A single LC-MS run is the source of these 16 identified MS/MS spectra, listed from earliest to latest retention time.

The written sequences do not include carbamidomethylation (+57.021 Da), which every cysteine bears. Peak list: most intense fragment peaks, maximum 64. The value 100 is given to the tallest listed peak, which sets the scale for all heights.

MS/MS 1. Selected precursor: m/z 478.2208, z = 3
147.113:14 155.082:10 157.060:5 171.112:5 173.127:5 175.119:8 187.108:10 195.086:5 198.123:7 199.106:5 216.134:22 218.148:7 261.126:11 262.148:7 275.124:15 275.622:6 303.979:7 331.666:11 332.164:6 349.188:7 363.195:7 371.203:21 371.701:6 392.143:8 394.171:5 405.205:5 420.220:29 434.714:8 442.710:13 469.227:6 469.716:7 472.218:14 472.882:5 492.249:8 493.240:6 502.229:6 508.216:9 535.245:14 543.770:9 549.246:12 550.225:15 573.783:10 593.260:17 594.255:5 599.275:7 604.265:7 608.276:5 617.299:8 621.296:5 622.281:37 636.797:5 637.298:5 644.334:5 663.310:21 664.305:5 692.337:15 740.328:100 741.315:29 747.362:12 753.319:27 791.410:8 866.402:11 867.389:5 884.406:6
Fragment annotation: 175.119 (y(1)), 262.148 (y(2)), 363.195 (y(3)), 420.220 (y(4)), 535.245 (y(5)), 622.281 (y(6)), 753.319 (y(7)), 866.402 (y(8)), 502.229 (y(9)²⁺), 604.265 (y(6)-H2O), 608.276 (y(11)-H2O²⁺), 549.246 (b(5)-H2O), 550.225 (b(5)-NH3), 275.124 (b(5)-H2O²⁺), 275.622 (b(5)-NH3²⁺), 663.310 (b(6)-NH3), 331.666 (b(6)-H2O²⁺), 332.164 (b(6)-NH3²⁺), 472.218 (p-H2O³⁺)
Match: QAETHLMSDGTSR
Confidence: very strong, 99%

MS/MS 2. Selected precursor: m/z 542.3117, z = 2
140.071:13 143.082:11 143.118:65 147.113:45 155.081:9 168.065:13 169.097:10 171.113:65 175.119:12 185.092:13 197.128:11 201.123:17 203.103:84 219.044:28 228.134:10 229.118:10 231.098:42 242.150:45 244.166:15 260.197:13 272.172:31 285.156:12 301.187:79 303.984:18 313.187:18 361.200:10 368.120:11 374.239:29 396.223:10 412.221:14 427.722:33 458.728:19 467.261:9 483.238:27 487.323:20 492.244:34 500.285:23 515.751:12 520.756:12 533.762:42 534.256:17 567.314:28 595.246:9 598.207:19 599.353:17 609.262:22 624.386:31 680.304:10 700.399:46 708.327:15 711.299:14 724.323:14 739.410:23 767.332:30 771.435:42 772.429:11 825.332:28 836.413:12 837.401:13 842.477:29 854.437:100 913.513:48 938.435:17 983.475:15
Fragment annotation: 147.113 (y(1)), 301.187 (y(3)), 500.285 (y(5)), 599.353 (y(6)), 700.399 (y(7)), 771.435 (y(8)), 842.477 (y(9)), 913.513 (y(10)), 171.113 (b(2)), 242.150 (b(3)), 313.187 (b(4)), 412.221 (y(4)-NH3), 467.261 (b(6)-H2O), 143.118 (a(2)), 396.223 (int. VAQP)
Match: AVAAATVAQPGK
Confidence: very strong, 99%

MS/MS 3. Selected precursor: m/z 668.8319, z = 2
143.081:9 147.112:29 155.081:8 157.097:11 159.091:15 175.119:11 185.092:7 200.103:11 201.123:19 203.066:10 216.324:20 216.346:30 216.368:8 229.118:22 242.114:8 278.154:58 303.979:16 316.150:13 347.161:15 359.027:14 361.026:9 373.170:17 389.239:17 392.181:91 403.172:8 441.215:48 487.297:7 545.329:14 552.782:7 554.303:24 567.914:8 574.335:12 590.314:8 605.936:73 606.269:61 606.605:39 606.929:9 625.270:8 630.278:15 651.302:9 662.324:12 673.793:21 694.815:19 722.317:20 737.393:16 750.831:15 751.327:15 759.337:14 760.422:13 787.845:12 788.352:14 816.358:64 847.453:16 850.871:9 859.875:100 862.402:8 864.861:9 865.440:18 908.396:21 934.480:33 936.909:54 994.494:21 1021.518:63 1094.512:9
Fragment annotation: 147.112 (y(1)), 389.239 (y(3)), 545.329 (y(5)), 760.422 (y(7)), 847.453 (y(8)), 934.480 (y(9)), 1021.518 (y(10)), 203.066 (b(2)), 316.150 (b(3))
Match: SDISSSSQGVIEK
Confidence: strong, 90%

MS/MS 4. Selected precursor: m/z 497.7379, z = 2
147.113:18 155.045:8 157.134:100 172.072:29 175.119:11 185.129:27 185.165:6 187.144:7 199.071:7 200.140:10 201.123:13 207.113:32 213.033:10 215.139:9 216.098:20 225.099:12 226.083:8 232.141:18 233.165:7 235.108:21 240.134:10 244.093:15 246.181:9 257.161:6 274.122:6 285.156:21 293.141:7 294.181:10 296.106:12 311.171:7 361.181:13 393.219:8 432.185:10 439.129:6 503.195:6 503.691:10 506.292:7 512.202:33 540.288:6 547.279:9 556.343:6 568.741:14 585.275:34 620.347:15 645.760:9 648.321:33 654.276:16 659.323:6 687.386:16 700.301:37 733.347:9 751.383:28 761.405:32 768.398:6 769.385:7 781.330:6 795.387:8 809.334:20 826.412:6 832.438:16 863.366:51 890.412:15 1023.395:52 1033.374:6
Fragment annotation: 147.113 (y(1)), 246.181 (y(2)), 393.219 (y(3)), 620.347 (y(5)), 751.383 (y(6)), 244.093 (b(2)), 556.343 (y(5)-CH4SO), 687.386 (y(6)-CH4SO), 226.083 (b(2)-H2O), 216.098 (a(2))
Match: NEMNIM[+15.9949]VK
Confidence: strong, 90%
Probable co-eluting peptide: ALGNICYDSHEGR (3+), giving 175.119 (y(1)), 185.129 (b(2)), 232.141 (y(2)), 361.181 (y(3)), 585.275 (y(5)), 700.301 (y(6)), 863.366 (y(7)), 1023.395 (y(8))

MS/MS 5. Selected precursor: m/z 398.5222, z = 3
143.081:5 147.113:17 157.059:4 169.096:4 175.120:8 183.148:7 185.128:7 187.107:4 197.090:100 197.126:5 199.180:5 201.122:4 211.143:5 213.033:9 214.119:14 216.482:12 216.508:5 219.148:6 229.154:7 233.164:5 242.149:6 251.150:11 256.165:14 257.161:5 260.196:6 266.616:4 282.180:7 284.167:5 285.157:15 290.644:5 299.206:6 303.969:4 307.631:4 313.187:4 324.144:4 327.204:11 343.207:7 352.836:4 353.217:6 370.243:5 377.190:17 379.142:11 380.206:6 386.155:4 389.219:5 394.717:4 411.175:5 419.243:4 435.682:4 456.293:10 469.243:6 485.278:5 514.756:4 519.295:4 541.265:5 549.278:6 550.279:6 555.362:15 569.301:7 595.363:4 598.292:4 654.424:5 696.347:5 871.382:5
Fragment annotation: 147.113 (y(1)), 260.196 (y(2)), 313.187 (y(5)²⁺), 394.717 (y(6)²⁺), 514.756 (y(8)-H2O²⁺), 377.190 (p-CH4SO³⁺)
Match: M[+15.9949]EEYHDLLK
Confidence: strong, 90%
Probable co-eluting peptide: AAVVLPAR (2+), giving 143.081 (b(2)), 175.120 (y(1)), 242.149 (b(3)), 343.207 (y(3)), 456.293 (y(4)), 555.362 (y(5))

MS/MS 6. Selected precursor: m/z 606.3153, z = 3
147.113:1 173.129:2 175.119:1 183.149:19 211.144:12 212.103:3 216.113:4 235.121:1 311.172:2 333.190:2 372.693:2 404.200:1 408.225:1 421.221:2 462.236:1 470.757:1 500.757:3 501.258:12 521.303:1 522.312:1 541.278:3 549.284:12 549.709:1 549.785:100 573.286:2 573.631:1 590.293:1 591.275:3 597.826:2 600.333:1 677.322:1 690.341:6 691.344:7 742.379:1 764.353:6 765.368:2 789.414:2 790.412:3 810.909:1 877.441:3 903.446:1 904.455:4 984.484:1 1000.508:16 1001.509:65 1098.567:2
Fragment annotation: 175.119 (y(1)), 590.293 (y(5)), 677.322 (y(6)), 764.353 (y(7)), 877.441 (y(8)), 742.379 (y(13)²⁺), 810.909 (y(14)²⁺), 470.757 (b(8)²⁺), 462.236 (b(8)-NH3²⁺)
Match: VPHLIDHQISSAENTR
Confidence: strong, 90%
Probable co-eluting peptide: LPPNVVEESAR (2+), giving 211.144 (b(2)), 333.190 (y(3)), 591.275 (y(5)), 690.341 (y(6)), 789.414 (y(7)), 1000.508 (y(9))

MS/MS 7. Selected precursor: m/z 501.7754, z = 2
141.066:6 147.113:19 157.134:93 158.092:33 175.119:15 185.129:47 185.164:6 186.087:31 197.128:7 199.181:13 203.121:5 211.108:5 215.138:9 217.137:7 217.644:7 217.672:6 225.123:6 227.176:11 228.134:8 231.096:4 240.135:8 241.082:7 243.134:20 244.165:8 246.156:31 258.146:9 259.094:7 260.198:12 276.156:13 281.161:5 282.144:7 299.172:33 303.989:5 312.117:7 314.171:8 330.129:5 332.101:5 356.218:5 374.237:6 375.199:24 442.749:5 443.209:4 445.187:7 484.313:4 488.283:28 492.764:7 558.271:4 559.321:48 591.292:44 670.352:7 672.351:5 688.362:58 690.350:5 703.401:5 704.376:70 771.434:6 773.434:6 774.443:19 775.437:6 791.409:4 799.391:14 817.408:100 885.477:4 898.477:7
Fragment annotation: 147.113 (y(1)), 260.198 (y(2)), 374.237 (y(3)), 591.292 (y(5)), 704.376 (y(6)), 186.087 (b(2)), 299.172 (b(3)), 281.161 (b(3)-H2O), 282.144 (b(3)-NH3), 158.092 (a(2)), 492.764 (p-H2O²⁺), 332.101 (int. GCN), 445.187 (int. IGCN)
Match: NAIIGCNLK
Confidence: very strong, 99%

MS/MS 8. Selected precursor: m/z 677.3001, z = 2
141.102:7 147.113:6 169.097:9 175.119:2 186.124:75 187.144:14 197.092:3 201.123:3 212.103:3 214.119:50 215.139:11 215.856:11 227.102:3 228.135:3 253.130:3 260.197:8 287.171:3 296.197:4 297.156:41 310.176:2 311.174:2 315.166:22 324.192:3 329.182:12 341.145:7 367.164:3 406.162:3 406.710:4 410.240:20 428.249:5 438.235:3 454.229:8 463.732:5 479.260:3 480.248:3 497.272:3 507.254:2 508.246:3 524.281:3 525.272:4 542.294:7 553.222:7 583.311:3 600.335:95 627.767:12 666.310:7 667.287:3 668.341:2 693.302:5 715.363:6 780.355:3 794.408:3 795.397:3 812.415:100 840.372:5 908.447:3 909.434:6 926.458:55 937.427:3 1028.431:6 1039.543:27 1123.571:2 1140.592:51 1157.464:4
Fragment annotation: 175.119 (y(1)), 693.302 (y(6)), 840.372 (y(7)), 1028.431 (y(9)), 1157.464 (y(10)), 627.767 (y(11)²⁺)
Match: VPEGMFGTCAER
Confidence: strong, 90%
Probable co-eluting peptide: NVTLNPDPNEIK (2+), giving 147.113 (y(1)), 214.119 (b(2)), 260.197 (y(2)), 315.166 (b(3)), 428.249 (b(4)), 542.294 (b(5)), 600.335 (y(5)), 715.363 (y(6)), 812.415 (y(7)), 926.458 (y(8)), 1039.543 (y(9)), 1140.592 (y(10))

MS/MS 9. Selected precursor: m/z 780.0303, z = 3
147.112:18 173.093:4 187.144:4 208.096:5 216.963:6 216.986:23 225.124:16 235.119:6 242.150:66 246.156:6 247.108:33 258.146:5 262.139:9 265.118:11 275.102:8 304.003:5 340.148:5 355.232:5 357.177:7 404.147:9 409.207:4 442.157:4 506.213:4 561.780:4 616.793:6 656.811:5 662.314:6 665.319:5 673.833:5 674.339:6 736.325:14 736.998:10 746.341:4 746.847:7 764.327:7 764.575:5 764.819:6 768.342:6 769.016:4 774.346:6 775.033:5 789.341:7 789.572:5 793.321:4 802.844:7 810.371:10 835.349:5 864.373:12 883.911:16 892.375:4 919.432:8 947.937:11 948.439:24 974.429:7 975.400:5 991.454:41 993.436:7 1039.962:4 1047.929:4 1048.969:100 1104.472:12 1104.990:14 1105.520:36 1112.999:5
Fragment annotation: 246.156 (y(2)), 662.314 (y(6)), 616.793 (y(11)²⁺), 746.341 (y(13)²⁺), 810.371 (y(14)²⁺), 883.911 (y(15)²⁺), 919.432 (y(16)²⁺), 947.937 (y(17)²⁺), 991.454 (y(18)²⁺), 1048.969 (y(19)²⁺), 1112.999 (y(20)²⁺), 242.150 (b(2)), 357.177 (b(3)), 1039.962 (y(19)-H2O²⁺), 1104.472 (y(20)-NH3²⁺), 225.124 (b(2)-NH3), 340.148 (b(3)-NH3), 774.346 (p-NH3³⁺), 258.146 (int. VTG), 948.439 (y(17)²⁺ isotope)
Match: LQDSGAFQCVARDEVTGEEAR
Confidence: very strong, 99%

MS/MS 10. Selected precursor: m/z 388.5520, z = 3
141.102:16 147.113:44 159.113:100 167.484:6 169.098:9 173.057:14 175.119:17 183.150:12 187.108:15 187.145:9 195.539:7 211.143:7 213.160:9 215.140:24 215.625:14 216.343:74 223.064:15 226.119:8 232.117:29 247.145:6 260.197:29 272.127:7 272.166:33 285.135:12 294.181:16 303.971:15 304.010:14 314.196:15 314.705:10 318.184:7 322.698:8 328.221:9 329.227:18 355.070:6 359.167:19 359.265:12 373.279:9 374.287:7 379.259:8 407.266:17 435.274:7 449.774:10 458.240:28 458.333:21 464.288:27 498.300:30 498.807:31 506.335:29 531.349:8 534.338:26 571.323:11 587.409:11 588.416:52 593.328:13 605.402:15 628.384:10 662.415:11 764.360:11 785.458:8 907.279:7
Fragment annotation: 147.113 (y(1)), 260.197 (y(2)), 407.266 (y(3)), 464.288 (y(4)), 593.328 (y(5)), 359.167 (b(3)), 458.240 (b(4)), 571.323 (b(5))
Match: SDRVLEGFIK
Confidence: very strong, 99%

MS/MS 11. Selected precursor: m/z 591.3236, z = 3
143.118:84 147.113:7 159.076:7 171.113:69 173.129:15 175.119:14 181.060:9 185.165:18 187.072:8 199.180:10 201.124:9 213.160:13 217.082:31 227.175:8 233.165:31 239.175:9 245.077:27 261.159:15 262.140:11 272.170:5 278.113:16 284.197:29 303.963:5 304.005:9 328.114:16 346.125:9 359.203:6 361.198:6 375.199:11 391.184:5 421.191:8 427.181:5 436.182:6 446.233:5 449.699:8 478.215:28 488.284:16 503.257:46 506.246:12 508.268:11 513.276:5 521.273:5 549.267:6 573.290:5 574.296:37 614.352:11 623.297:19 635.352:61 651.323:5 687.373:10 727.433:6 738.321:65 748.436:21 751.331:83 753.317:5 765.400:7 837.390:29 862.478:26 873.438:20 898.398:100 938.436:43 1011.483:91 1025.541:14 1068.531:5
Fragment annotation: 175.119 (y(1)), 272.170 (y(2)), 359.203 (y(3)), 446.233 (y(4)), 503.257 (y(5)), 574.296 (y(6)), 687.373 (y(7)), 873.438 (y(9)), 213.160 (b(2)), 185.165 (a(2))
Match: LVTSTLQGVGELAGSSPR
Confidence: strong, 90%
Probable co-eluting peptide: AVLFCLSEDK (2+), giving 147.113 (y(1)), 171.113 (b(2)), 262.140 (y(2)), 284.197 (b(3)), 391.184 (y(3)), 478.215 (y(4)), 751.331 (y(6)), 898.398 (y(7)), 1011.483 (y(8))

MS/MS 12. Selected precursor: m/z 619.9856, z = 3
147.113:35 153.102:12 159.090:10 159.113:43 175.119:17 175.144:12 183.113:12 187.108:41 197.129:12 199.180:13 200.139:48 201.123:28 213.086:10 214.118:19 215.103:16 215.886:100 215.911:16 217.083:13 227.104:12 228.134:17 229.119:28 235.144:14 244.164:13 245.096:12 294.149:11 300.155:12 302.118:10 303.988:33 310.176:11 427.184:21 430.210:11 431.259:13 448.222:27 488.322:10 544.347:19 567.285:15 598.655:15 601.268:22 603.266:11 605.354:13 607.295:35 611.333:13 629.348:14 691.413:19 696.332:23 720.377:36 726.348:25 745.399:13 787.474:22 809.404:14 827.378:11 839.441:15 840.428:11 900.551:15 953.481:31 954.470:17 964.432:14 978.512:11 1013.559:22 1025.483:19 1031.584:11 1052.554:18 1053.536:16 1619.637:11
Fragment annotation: 147.113 (y(1)), 294.149 (y(2)), 567.285 (y(5)), 696.332 (y(6)), 809.404 (y(7)), 1025.483 (y(9)), 607.295 (b(5)), 720.377 (b(6)), 598.655 (p-CH4SO³⁺)
Match: LHNNQLISELESSVM[+15.9949]K
Confidence: very strong, 99%

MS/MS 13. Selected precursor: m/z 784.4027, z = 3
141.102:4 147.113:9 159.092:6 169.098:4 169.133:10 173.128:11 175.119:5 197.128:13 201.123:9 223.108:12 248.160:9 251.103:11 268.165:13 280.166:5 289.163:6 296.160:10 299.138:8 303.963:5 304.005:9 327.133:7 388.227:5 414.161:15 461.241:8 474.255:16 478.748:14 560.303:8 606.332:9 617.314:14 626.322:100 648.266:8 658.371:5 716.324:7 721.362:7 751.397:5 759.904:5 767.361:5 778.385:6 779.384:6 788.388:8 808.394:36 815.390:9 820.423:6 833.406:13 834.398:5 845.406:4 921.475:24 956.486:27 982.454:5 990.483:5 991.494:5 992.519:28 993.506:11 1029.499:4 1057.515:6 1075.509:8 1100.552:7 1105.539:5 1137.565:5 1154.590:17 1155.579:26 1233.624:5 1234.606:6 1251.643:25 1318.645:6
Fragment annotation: 147.113 (y(1)), 248.160 (y(2)), 474.255 (y(4)), 788.388 (y(6)), 956.486 (y(8)), 478.748 (y(8)²⁺), 1057.515 (y(9)), 1154.590 (y(10)), 1251.643 (y(11)), 626.322 (y(11)²⁺), 759.904 (y(14)²⁺), 833.406 (b(8)), 1100.552 (b(11)), 1137.565 (y(10)-NH3), 1233.624 (y(11)-H2O), 1234.606 (y(11)-NH3), 617.314 (y(11)-H2O²⁺), 751.397 (y(14)-NH3²⁺), 716.324 (b(7)-H2O), 815.390 (b(8)-H2O), 778.385 (p-H2O³⁺), 141.102 (int. AP-CO), 169.098 (int. AP), 169.133 (int. PV-CO), 173.128 (int. VT-CO), 197.128 (int. PV), 201.123 (int. VT), 268.165 (int. PVA), 296.160 (int. PPT), 461.241 (int. PVTY), 159.092 (imm(W))
Match: GSEPVTYVPVAPPTPAWQPETK
Confidence: strong, 90%

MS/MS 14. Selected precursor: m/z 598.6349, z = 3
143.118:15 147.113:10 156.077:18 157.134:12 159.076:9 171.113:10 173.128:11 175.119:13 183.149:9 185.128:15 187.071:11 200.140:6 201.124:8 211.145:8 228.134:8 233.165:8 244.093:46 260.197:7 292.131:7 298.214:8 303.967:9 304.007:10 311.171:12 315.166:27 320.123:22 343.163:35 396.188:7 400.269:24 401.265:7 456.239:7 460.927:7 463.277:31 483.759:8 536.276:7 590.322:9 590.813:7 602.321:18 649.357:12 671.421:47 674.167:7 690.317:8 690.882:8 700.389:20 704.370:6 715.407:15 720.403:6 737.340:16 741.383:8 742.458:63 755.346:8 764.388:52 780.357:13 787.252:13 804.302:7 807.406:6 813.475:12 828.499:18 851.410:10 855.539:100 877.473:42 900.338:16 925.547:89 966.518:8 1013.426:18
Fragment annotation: 156.077 (y(1)), 966.518 (y(8)), 483.759 (y(8)²⁺), 590.322 (y(10)²⁺), 704.370 (y(12)²⁺), 159.076 (b(2)), 877.473 (y(7)-H2O)
Match: ASNNDLNVATHFLLQH
Confidence: strong, 90%
Probable co-eluting peptide: DAGVIAGLNVLR (2+), giving 175.119 (y(1)), 187.071 (b(2)), 244.093 (b(3)), 343.163 (b(4)), 671.421 (y(6)), 742.458 (y(7)), 855.539 (y(8))

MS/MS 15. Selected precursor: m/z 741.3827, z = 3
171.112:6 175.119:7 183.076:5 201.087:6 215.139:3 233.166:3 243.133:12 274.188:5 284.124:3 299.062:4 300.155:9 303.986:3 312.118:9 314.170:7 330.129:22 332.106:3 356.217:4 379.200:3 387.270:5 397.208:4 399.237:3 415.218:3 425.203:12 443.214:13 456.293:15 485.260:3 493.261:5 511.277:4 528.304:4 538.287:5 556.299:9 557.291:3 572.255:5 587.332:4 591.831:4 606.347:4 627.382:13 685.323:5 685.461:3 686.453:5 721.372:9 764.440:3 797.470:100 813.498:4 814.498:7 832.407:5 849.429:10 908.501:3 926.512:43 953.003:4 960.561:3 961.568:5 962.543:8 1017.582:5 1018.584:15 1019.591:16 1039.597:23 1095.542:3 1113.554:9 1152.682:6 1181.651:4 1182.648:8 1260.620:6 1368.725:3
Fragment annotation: 493.261 (y(5)), 606.347 (y(6)), 721.372 (y(7)), 849.429 (y(8)), 201.087 (b(2)), 1113.554 (b(10)), 1260.620 (b(11)), 832.407 (y(8)-NH3), 183.076 (b(2)-H2O), 764.440 (b(7)-H2O), 1095.542 (b(10)-H2O)
Match: EANIRVVSEDFLQDISASTK
Confidence: strong, 90%
Probable co-eluting peptide: LGEYGFQNALIVR (2+), giving 171.112 (b(2)), 175.119 (y(1)), 274.188 (y(2)), 300.155 (b(3)), 387.270 (y(3)), 813.498 (y(7)), 960.561 (y(8)), 1017.582 (y(9))

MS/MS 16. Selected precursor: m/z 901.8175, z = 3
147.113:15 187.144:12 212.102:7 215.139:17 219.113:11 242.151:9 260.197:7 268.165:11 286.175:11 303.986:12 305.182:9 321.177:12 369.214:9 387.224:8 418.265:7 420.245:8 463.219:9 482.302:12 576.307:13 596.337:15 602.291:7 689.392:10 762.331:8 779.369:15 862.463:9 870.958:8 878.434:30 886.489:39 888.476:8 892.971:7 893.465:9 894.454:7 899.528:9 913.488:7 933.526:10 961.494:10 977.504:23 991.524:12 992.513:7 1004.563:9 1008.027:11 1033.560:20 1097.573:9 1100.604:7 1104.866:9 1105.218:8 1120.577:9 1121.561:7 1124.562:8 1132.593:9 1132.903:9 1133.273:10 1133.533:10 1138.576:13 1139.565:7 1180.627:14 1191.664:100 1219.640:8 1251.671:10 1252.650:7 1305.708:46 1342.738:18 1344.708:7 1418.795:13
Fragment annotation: 147.113 (y(1)), 321.177 (y(3)), 420.245 (y(4)), 933.526 (y(9)), 1004.563 (y(10)), 1008.027 (y(20)²⁺), 463.219 (b(4)), 576.307 (b(5)), 689.392 (b(6)), 899.528 (b(8)), 894.454 (y(18)-NH3²⁺)
Match: YGIEILPLPVM[+15.9949]GGQSQASDVVIVSSK
Confidence: strong, 90%

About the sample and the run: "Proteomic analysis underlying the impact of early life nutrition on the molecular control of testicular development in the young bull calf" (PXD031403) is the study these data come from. Source species: Bos taurus. The sample: material: testes parenchyma. The sample was digested using trypsin. Measured on Q Exactive (HCD).